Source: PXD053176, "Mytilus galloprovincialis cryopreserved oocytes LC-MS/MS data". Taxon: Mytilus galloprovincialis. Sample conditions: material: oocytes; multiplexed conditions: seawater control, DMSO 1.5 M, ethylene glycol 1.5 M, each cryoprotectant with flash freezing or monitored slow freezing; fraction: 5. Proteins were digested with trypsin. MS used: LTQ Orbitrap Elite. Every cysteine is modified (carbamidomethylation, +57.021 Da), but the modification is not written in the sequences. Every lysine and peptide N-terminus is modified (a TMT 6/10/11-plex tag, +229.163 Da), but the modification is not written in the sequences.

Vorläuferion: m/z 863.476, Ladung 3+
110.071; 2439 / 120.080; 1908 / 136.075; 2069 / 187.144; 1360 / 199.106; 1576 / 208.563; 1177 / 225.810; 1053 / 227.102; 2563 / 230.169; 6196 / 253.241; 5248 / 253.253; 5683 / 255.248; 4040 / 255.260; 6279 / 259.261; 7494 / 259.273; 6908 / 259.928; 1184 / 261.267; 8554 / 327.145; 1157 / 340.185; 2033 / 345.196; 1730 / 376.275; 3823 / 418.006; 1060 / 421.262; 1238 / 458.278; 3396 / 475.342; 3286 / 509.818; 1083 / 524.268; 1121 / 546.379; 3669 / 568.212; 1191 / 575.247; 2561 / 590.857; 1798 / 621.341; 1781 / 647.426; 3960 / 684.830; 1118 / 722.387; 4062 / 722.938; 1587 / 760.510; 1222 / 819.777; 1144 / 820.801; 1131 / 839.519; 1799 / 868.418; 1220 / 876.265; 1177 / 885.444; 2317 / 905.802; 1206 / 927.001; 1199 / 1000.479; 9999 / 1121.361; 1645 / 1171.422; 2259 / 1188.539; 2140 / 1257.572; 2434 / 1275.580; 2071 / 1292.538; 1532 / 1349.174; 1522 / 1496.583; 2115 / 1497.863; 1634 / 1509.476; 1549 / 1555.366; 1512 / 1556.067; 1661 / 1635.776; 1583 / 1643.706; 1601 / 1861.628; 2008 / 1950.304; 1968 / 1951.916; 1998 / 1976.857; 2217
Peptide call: DIYTYDTSSPELLTLTAVK
Assignment confidence: 0.99
Alternatives: n/a
Modifications: only the fixed ones | Elemental formula: C112[13C]8H192N22[15N]2O38 | Theoretical neutral mass: 2587.4038 Da | Share of listed intensity explained: 33% | Bonds covered: 12 of 18 | Precursor neutral mass: 2587.406 Da
Assigned peaks:
110.071; 2439 ? / 120.080; 1908 ? / 136.075; 2069 Y immonium / 187.144; 1360 ? / 199.106; 1576 ? / 208.563; 1177 ? / 225.810; 1053 ? / 227.102; 2563 ? / 230.169; 6196 whole tag / 253.241; 5248 ? / 253.253; 5683 ? / 255.248; 4040 ? / 255.260; 6279 ? / 259.261; 7494 ? / 259.273; 6908 ? / 259.928; 1184 ? / 261.267; 8554 ? / 327.145; 1157 ? / 340.185; 2033 internal-PEL / 345.196; 1730 b1 / 376.275; 3823 y1 / 418.006; 1060 ? / 421.262; 1238 ? / 458.278; 3396 b2 / 475.342; 3286 y2 / 509.818; 1083 ? / 524.268; 1121 ? / 546.379; 3669 y3 / 568.212; 1191 ? / 575.247; 2561 ? / 590.857; 1798 ? / 621.341; 1781 b3 / 647.426; 3960 y4 / 684.830; 1118 ? / 722.387; 4062 b4 / 722.938; 1587 ? / 760.510; 1222 y5 / 819.777; 1144 ? / 820.801; 1131 ? / 839.519; 1799 ? / 868.418; 1220 ? / 876.265; 1177 ? / 885.444; 2317 b5 / 905.802; 1206 ? / 927.001; 1199 ? / 1000.479; 9999 b6 / 1121.361; 1645 ? / 1171.422; 2259 ? / 1188.539; 2140 ? / 1257.572; 2434 b9-H2O / 1275.580; 2071 b9 / 1292.538; 1532 ? / 1349.174; 1522 ? / 1496.583; 2115 ? / 1497.863; 1634 ? / 1509.476; 1549 ? / 1555.366; 1512 ? / 1556.067; 1661 ? / 1635.776; 1583 ? / 1643.706; 1601 ? / 1861.628; 2008 ? / 1950.304; 1968 ? / 1951.916; 1998 ? / 1976.857; 2217 ?